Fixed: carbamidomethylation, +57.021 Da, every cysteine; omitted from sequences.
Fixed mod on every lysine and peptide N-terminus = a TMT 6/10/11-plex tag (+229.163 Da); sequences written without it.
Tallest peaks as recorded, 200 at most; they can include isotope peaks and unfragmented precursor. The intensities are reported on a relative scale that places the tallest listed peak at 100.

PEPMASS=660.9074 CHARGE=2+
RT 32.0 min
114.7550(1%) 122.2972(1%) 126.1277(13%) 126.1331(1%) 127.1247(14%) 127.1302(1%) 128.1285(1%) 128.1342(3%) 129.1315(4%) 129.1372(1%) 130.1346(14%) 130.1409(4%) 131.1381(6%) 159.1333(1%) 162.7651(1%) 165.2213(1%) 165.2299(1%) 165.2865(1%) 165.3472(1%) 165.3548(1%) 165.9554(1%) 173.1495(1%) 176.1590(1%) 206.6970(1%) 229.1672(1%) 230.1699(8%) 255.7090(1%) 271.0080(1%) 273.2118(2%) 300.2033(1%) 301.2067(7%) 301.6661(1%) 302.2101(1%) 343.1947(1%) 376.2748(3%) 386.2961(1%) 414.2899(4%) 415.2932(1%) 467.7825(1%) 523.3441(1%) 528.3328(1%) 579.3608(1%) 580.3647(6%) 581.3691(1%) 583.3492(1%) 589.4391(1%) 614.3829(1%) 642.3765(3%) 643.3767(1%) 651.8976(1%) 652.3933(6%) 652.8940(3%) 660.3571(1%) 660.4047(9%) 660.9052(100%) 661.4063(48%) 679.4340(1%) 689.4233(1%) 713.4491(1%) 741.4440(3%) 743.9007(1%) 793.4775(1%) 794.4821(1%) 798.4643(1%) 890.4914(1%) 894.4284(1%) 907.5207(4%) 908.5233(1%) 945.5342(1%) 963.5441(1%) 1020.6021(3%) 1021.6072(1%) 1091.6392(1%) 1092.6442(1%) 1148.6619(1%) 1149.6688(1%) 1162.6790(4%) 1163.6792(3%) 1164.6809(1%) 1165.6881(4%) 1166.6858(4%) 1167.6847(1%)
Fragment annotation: 376.27 [y1], 523.34 [y2], 580.36 [y3], 679.43 [y4], 793.48 [y5], 907.52 [y6], 1020.60 [y7], 301.21 [b1], 414.29 [b2], 528.33 [b3], 642.38 [b4], 741.44 [b5], 798.46 [b6], 945.53 [b7], 890.49 [y6-NH3], 273.21 [a1], 386.30 [a2], 614.38 [a4], 713.45 [a5], 651.90 [parent-H2O++], 652.39 [parent-NH3++], 660.91 [parent++], 230.17 [tag ion], 126.13 [tag reporter], 126.13 [tag reporter], 127.12 [tag reporter], 127.13 [tag reporter], 128.13 [tag reporter], 128.13 [tag reporter], 129.13 [tag reporter], 129.14 [tag reporter], 130.13 [tag reporter], 130.14 [tag reporter], 131.14 [tag reporter], 302.21 [b1 M+1], 415.29 [b2 M+1], 581.37 [y3 M+1], 643.38 [b4 M+1], 652.89 [parent-NH3++ M+1], 661.41 [parent++ M+1], 794.48 [y5 M+1], 908.52 [y6 M+1], 1021.61 [y7 M+1]
Best match: AINNVGFK - 99%
Monoisotopic mass: 1319.7967 Da
Explained intensity: 87%
Backbone bonds with an ion: 7 of 7
Protein: Small ribosomal subunit protein uS11 (rpsK, A0A6P1ZCP9)
Position in protein: 99-106
Taxon: Oceanidesulfovibrio marinus
Stretches of unproven order: none

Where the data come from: Sample: Oceanidesulfovibrio marinus. The proteins were cleaved with trypsin. Measured on Q Exactive Plus (HCD).